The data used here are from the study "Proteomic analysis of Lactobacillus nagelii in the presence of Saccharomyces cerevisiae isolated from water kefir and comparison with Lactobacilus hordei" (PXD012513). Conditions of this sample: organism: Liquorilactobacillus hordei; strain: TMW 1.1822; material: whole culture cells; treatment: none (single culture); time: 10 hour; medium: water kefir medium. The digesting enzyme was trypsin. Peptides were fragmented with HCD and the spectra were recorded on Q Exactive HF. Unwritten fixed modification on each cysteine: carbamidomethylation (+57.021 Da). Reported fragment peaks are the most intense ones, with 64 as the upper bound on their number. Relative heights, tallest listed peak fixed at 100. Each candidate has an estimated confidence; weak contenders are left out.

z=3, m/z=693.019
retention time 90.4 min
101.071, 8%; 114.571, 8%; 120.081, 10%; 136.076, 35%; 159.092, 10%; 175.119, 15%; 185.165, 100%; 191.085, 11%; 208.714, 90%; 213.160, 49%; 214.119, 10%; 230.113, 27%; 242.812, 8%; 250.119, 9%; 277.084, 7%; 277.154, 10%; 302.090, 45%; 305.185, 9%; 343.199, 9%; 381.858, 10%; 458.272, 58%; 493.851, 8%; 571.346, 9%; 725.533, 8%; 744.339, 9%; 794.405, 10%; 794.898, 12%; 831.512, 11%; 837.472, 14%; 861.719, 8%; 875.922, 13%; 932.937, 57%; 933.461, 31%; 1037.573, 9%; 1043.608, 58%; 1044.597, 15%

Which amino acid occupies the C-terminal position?
R, arginine.

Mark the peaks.
- 175.12: y1 +R
- 458.27: y4 +PVS
- 571.35: y5 +I
- 831.51: y7 +FI
- 1043.61: y9 +PD
- 794.41: y13(2+)
- 875.92: y14(2+) +Y
- 932.94: y15(2+) +N
- 213.16: b2 +LV
- 185.17: a2
- 214.12: VN internal
- 120.08: immonium F
- 136.08: immonium Y

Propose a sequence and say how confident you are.
LVNYYDEHPDFIIPVSR
Conf.: 0.99

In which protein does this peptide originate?
Methionine--tRNA ligase (metG, A0A3Q8C8S7, Liquorilactobacillus hordei), residues 182 to 198.